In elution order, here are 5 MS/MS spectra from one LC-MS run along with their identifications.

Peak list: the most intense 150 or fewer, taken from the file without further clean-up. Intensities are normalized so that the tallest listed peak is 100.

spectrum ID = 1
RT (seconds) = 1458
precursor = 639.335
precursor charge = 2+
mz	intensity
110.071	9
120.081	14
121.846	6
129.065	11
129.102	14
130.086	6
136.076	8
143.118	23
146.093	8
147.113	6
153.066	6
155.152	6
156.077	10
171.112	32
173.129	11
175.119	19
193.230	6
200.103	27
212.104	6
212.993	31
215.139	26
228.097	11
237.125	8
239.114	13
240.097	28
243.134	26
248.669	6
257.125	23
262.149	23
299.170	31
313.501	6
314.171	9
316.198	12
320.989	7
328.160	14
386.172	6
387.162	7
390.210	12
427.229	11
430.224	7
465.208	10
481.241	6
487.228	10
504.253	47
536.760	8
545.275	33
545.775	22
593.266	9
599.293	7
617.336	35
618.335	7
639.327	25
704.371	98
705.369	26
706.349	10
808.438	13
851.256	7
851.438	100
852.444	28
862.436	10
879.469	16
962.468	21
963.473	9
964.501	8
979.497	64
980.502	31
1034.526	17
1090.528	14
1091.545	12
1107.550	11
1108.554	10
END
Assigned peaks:
m/z 175.119: y1 +R
m/z 262.149: y2 +S
m/z 390.210: y3 +Q
m/z 504.253: y4 +N
m/z 617.336: y5 +L
m/z 704.371: y6 +S
m/z 851.438: y7 +F
m/z 979.497: y8 +Q
m/z 1107.550: y9 +Q
m/z 171.112: b2 +VA
m/z 299.170: b3 +Q
m/z 427.229: b4 +Q
m/z 487.228: y4-17
m/z 962.468: y8-17
m/z 481.241: y8-18^2+
m/z 1090.528: y9-17
m/z 545.275: y9-18^2+
m/z 143.118: a2
m/z 200.103: internal AQ
m/z 257.125: internal QQ
m/z 328.160: internal AQQ
m/z 120.081: Imm-F
m/z 545.775: y9-18^2+ M+1
m/z 618.335: y5 M+1
m/z 705.369: y6 M+1
m/z 852.444: y7 M+1
m/z 963.473: y8-17 M+1
m/z 980.502: y8 M+1
m/z 1108.554: y9 M+1
Possible identities: {"VAQQFSLNQSR": "high"}
PTMs: none
Species: Homo sapiens

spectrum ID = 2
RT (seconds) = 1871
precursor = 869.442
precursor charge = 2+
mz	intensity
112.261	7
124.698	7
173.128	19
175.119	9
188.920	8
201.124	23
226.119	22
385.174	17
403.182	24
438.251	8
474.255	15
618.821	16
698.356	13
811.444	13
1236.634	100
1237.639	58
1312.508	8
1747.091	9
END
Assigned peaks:
m/z 175.119: y1 +R
m/z 698.356: y6
m/z 811.444: y7 +I
m/z 1236.634: y11
m/z 618.821: y11^2+
m/z 201.124: b2 +SL
m/z 403.182: b4 +SD
m/z 385.174: b4-18
m/z 173.128: a2
m/z 226.119: internal PQ
m/z 1237.639: y11 M+1
Possible identities: {"SLSDVPQAEISGEHLR": "fairly high"}
PTMs: none
Species: Homo sapiens

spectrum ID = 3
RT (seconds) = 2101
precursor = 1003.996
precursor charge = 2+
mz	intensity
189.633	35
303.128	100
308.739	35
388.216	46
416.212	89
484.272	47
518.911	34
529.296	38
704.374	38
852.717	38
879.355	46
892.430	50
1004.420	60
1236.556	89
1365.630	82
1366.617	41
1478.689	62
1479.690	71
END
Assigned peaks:
m/z 892.430: y8
m/z 1236.556: y11 +SEQ
m/z 1478.689: y13 +LE
m/z 303.128: b3 +TSN
m/z 416.212: b4 +L
m/z 529.296: b5 +L
m/z 388.216: a4
m/z 1479.690: y13 M+1
Possible identities: {"TSNLLLESEQSTSNLNEK": "fairly high"}
PTMs: none
Species: Homo sapiens

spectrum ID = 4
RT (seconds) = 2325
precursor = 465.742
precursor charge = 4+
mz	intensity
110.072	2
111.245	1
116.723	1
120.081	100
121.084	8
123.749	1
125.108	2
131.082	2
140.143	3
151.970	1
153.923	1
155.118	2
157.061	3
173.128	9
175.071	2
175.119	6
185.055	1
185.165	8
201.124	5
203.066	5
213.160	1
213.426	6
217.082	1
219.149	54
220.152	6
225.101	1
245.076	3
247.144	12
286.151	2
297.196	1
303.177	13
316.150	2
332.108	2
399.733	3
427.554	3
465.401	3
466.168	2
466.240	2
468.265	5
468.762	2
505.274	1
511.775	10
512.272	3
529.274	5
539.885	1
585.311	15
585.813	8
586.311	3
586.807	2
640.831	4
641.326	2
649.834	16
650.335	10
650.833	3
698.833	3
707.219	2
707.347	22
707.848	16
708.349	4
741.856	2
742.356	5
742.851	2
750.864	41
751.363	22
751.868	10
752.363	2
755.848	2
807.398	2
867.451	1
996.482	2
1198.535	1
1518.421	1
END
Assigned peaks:
m/z 175.119: y1 +R
m/z 303.177: y2 +Q
m/z 529.274: y4 +PE
m/z 399.733: y6^2+ +LR
m/z 468.265: y7^2+ +H
m/z 511.775: y8^2+ +S
m/z 585.311: y9^2+ +F
m/z 649.834: y10^2+ +E
m/z 707.347: y11^2+ +D
m/z 750.864: y12^2+ +S
m/z 807.398: y13^2+ +L
m/z 247.144: b2 +FV
m/z 286.151: y2-17
m/z 640.831: y10-18^2+
m/z 698.833: y11-17^2+
m/z 741.856: y12-18^2+
m/z 742.356: y12-17^2+
m/z 219.149: a2
m/z 173.128: internal LS-28
m/z 175.071: internal SD-28
m/z 185.055: internal SD-18
m/z 185.165: internal VL-28
m/z 201.124: internal LS
m/z 203.066: internal SD
m/z 213.160: internal VL
m/z 217.082: internal DE-28
m/z 245.076: internal DE
m/z 316.150: internal LSD
m/z 332.108: internal SDE
m/z 110.072: Imm-H
m/z 120.081: Imm-F
m/z 121.084: Imm-F M+1
m/z 220.152: a2 M+1
m/z 468.762: y7^2+ M+1
m/z 585.813: y9^2+ M+1
m/z 586.311: y9^2+ M+2
m/z 650.335: y10^2+ M+1
m/z 650.833: y10^2+ M+2
m/z 707.848: y11^2+ M+1
m/z 708.349: y11^2+ M+2
m/z 742.851: y12-17^2+ M+1
m/z 751.363: y12^2+ M+1
m/z 751.868: y12^2+ M+2
m/z 752.363: y12^2+ M+3
Possible identities: {"FVLSDEFSHLRPEQR": "high"}
PTMs: none
Species: Homo sapiens

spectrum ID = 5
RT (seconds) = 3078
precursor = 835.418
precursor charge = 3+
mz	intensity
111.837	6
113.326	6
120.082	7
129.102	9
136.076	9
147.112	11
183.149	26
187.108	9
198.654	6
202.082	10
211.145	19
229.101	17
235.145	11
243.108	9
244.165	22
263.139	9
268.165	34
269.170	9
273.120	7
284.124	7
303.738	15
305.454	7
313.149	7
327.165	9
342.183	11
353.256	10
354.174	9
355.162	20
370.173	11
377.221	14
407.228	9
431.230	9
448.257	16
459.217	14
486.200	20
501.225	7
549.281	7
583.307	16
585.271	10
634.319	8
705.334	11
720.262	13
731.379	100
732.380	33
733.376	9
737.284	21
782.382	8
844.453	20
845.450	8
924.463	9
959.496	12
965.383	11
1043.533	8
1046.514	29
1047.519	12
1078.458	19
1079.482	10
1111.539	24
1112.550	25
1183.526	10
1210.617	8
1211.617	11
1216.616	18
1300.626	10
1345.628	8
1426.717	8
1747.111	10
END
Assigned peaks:
m/z 147.112: y1 +K
m/z 377.221: y3 +MV
m/z 448.257: y4 +A
m/z 634.319: y6 +GE
m/z 731.379: y7 +P
m/z 844.453: y8 +I
m/z 959.496: y9 +D
m/z 1046.514: y10 +S
m/z 1216.616: y12 +GL
m/z 263.139: b2 +VY
m/z 737.284: b6
m/z 965.383: b8 +PM
m/z 1078.458: b9 +L
m/z 1345.628: b12 +PIG
m/z 129.102: y1-18
m/z 431.230: y4-17
m/z 1112.550: y21-18^2+
m/z 720.262: b6-17
m/z 235.145: a2
m/z 183.149: internal LP-28
m/z 211.145: internal LP
m/z 229.101: internal PM
m/z 243.108: internal NQ
m/z 268.165: internal PIG
m/z 284.124: internal PGE
m/z 342.183: internal PML
m/z 355.162: internal PGEA
m/z 486.200: internal PGEAM
m/z 583.307: internal PIGLSD
m/z 585.271: internal PGEAMV
m/z 136.076: Imm-Y
m/z 269.170: internal PIG M+1
m/z 732.380: y7 M+1
m/z 845.450: y8 M+1
m/z 1047.519: y10 M+1
Possible identities: {"VYCENQPMLPIGLSDIPGEAMVK": "fairly high"}
PTMs: none
Species: Homo sapiens

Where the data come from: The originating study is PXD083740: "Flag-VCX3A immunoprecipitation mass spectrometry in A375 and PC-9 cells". organism=Homo sapiens. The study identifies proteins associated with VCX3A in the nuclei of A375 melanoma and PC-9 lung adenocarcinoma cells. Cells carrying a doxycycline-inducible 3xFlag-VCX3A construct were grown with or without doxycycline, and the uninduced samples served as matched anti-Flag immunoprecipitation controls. Conditions of this sample: material: nuclear extract; genotype: doxycycline-inducible 3xFlag-VCX3A; extract: anti-Flag immunoprecipitate. Proteolysis: trypsin. Setup: Q Exactive HF, HCD.